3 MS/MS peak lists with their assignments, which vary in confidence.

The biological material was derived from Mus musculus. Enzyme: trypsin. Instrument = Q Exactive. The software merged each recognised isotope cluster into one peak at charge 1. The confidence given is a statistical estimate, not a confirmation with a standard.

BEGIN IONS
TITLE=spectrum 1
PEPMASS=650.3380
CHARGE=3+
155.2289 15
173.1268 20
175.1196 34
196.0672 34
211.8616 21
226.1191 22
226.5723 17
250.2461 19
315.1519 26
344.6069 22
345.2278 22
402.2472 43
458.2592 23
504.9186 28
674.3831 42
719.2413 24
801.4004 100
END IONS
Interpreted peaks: 801.4004 -> y7 | 402.2472 -> y4 | 175.1196 -> y1 | 345.2278 -> y3
Proposed sequence: ENKDVVVQHVHFDGLGR (80%)
Measured neutral mass: 1947.992 Da

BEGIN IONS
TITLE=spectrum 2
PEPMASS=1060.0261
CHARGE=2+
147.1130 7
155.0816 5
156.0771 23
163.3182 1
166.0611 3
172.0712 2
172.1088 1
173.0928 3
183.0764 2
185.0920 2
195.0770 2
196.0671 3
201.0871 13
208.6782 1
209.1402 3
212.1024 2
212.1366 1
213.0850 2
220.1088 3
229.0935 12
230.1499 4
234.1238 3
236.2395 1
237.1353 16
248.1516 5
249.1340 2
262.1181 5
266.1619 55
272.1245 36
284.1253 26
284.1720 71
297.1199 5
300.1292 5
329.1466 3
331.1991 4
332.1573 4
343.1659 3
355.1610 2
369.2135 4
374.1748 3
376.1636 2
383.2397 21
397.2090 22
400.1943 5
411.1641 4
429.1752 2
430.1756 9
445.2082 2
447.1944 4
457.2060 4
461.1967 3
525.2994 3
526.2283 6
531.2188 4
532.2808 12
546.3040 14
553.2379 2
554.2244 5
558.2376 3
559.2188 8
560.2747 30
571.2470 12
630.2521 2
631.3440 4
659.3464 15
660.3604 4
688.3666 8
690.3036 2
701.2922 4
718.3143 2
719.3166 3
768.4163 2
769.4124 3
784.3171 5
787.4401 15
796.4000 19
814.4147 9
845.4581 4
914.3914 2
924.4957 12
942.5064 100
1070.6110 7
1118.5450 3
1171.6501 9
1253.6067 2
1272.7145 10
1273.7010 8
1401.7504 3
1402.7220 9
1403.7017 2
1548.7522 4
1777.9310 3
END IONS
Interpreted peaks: 942.5064 -> y8 | 284.1720 -> y2 | 266.1619 -> y2-H2O | 272.1245 -> b3 | 560.2747 -> PGELY internal | 284.1253 -> PGE internal | 397.2090 -> PGEL internal | 383.2397 -> y3 | 237.1353 -> VH internal | 546.3040 -> y4 | 201.0871 -> AE internal | 924.4957 -> y8-H2O | 229.0935 -> GGN internal | 571.2470 -> b7 | 1272.7145 -> y11 | 1171.6501 -> y10 | 1070.6110 -> y9 | 147.1130 -> y1 | 155.0816 -> PG internal | 262.1181 -> NF internal | 554.2244 -> b7-NH3 | 300.1292 -> AGGN internal | 230.1499 -> TK internal | 701.2922 -> b8-NH3 | 457.2060 -> b6 | 845.4581 -> y7 | 331.1991 -> TTK internal | 343.1659 -> b4 | 329.1466 -> AEAG internal | 1401.7504 -> y12 | 209.1402 -> VH-CO internal | 173.0928 -> AE-CO internal | 234.1238 -> NF-CO internal | 718.3143 -> b8 | 183.0764 -> AE-H2O internal | 376.1636 -> GGNF internal | 553.2379 -> b7-H2O | 172.0712 -> GN internal
Proposed sequence: AAEAGGNFETTKPGELYVHK (98%)
Chemical formula: C94H143N25O31; Error: -0.3 ppm; Explained intensity: 67%; Bond coverage: 14 of 19; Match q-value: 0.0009; Species: Mus musculus; Measured neutral mass: 2118.038 Da; Residues whose order the peaks leave open: A1-E3, G14-L16

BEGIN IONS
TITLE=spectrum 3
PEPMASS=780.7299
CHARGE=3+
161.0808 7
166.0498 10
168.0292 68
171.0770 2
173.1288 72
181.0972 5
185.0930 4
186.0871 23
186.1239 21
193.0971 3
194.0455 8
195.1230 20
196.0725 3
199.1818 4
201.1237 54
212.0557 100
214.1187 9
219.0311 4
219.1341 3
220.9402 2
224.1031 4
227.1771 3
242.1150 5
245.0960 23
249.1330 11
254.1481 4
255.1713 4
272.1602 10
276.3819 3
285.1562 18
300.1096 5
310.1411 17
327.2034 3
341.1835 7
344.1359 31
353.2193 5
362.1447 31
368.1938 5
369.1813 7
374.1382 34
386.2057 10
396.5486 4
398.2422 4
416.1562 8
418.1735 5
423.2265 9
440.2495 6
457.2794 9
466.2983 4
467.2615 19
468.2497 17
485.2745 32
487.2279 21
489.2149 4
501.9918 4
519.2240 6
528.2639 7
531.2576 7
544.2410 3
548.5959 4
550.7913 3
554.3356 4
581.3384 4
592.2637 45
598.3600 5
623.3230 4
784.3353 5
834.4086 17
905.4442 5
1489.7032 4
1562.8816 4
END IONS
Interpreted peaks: 173.1288 -> a2 | 201.1237 -> b2 | 592.2637 -> y5 | 374.1382 -> PM[Oxidation]E internal | 485.2745 -> b5 | 186.0871 -> AGG internal | 487.2279 -> PM[Oxidation]EI internal | 467.2615 -> b5-H2O | 285.1562 -> ANV internal | 468.2497 -> b5-NH3 | 834.4086 -> y8 | 272.1602 -> b3 | 386.2057 -> b4 | 457.2794 -> a5 | 369.1813 -> b4-NH3 | 368.1938 -> b4-H2O | 905.4442 -> y9 | 598.3600 -> b6 | 398.2422 -> LANV internal | 581.3384 -> b6-NH3 | 254.1481 -> b3-H2O | 327.2034 -> NVI internal | 219.1341 -> y2
Proposed sequence: SLANVILGGYGTTSTAGGKPM[Oxidation]EIS (90%)
Chemical formula: C100H166N26O36S; Error: -0.0 ppm; Explained intensity: 45%; Bond coverage: 9 of 23; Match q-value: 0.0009; Species: Mus musculus; Measured neutral mass: 2339.168 Da; Residues whose order the peaks leave open: S1-L2, L7-T15, G17-K19, P20-E22, I23-S24